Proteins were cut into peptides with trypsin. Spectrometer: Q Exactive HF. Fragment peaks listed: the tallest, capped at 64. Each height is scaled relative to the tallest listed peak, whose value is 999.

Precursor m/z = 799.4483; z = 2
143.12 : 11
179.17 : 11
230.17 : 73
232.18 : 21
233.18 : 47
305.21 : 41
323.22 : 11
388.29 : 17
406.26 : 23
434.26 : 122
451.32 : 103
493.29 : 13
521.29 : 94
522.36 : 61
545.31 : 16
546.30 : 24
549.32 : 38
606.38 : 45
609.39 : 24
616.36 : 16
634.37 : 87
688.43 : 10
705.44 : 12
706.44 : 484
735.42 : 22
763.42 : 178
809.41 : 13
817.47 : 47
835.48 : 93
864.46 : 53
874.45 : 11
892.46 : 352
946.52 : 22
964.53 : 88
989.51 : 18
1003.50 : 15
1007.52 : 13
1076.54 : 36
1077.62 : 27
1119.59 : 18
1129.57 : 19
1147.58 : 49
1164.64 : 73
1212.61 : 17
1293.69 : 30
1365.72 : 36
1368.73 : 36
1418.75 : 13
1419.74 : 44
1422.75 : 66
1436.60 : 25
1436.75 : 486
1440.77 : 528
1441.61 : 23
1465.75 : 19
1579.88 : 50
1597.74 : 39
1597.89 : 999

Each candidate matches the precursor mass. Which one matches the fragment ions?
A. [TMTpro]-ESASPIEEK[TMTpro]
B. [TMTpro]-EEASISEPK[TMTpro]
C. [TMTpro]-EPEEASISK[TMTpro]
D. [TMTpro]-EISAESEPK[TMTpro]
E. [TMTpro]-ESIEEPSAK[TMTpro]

Answer: E

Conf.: 99%
What each peak is: y1 (451.32), y2 (522.36), y3 (609.39), y4 (706.44), y5 (835.48), y6 (964.53), y7 (1077.62), y8 (1164.64), b1 (434.26), b2 (521.29), b3 (634.37), b4 (763.42), b5 (892.46), b6 (989.51), b7 (1076.54), b8 (1147.58), y4-H2O (688.43), y5-H2O (817.47), y6-H2O (946.52), b3-H2O (616.36), b5-H2O (874.45), b8-H2O (1129.57), a1 (406.26), a2 (493.29), a3 (606.38), a4 (735.42), a5 (864.46), a8 (1119.59), precursor (1597.89), intact tag (305.21)